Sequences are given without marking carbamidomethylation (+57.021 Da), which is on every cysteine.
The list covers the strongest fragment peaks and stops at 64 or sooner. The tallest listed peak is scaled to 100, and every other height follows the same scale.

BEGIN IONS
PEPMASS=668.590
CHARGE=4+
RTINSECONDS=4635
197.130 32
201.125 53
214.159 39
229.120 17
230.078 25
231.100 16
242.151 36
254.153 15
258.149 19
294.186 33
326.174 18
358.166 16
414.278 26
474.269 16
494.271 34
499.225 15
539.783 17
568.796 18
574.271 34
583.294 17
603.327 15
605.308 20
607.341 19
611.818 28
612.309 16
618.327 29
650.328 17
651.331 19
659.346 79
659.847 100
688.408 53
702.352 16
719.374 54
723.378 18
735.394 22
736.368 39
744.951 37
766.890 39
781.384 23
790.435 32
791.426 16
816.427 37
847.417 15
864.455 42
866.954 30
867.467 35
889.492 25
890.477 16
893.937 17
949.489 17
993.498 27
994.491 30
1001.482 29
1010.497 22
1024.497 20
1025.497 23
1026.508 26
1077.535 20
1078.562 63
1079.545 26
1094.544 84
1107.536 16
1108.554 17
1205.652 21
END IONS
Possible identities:
  EKETLAVNYEKEEEFLTNELSR 60%
Neutral mass: 2670.331 Da
Fragment ions:
618.327 → y(5)
719.374 → y(6) +T
893.937 → y(14)^2+
258.149 → b(2) +EK
702.352 → y(6)-17
867.467 → b(8)-18

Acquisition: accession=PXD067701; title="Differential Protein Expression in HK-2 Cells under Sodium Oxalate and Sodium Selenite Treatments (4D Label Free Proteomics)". The biological material was derived from Homo sapiens. Sample conditions: strain: HK-2; material: cells. Protein digestion was performed with trypsin. Setup: Q Exactive, HCD.